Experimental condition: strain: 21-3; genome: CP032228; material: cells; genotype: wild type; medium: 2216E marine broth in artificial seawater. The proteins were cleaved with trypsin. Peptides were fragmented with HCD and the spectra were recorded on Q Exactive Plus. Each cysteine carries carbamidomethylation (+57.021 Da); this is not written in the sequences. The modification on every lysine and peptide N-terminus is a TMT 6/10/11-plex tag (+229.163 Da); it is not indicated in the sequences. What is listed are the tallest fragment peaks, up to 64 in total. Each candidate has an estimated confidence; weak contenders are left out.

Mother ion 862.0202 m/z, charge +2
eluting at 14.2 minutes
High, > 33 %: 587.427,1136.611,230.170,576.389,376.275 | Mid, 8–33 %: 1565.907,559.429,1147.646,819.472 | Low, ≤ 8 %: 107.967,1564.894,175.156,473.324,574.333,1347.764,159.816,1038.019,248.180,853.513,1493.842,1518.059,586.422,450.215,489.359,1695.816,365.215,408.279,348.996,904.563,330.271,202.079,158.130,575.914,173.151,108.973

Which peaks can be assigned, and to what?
{"376.275": "y1", "489.359": "y2", "576.389": "y3", "819.472": "y6", "1136.611": "y9", "587.427": "b1", "904.563": "b4", "1147.646": "b7", "574.333": "b7++", "1347.764": "b9", "559.429": "a1", "853.513": "parent-NH3++", "230.170": "tag ion"}

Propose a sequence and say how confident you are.
KPGYGADSIK (confidence 99%)

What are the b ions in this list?
b1, b4, b7 and b9.